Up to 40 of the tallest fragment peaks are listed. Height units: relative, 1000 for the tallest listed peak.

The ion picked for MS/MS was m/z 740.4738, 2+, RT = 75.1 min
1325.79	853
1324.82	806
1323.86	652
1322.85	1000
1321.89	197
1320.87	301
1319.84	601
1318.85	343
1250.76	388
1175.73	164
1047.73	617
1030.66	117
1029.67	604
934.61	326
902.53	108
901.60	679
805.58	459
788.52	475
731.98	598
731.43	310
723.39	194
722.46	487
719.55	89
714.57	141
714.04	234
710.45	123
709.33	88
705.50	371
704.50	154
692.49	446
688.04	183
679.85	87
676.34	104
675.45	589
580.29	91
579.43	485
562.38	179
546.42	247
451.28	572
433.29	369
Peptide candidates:
  [TMTpro]-QLELLQK[TMTpro] 99%
Mods: a TMTpro tag on the N-terminus and a TMTpro tag on K7
Formula: C55[13C]14H120N12[15N]4O18
Mass error: +0.9 ppm
Matched intensity: 45%
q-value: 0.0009
Observed mass: 1478.933 Da
Order taken from the database: none
Assigned peaks: 433.29: b1 | 451.28: y1 | 546.42: b2 | 562.38: y2-NH3 | 579.43: y2 | 580.29: y2 M+1 | 675.45: b3 | 676.34: b3 M+1 | 692.49: y3 | 731.43: prec-H2O 2+ | 788.52: b4 | 805.58: y4 | 901.60: b5 | 902.53: b5 M+1 | 934.61: y5 | 1029.67: b6 | 1047.73: y6

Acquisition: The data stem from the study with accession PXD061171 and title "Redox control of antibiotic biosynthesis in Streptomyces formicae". The sample was sourced from Streptomyces formicae. Digested with trypsin. The mass spectrometer used was Orbitrap Eclipse, with CID as the fragmentation method. Fragment masses are of low resolution, good to about 0.5 m/z.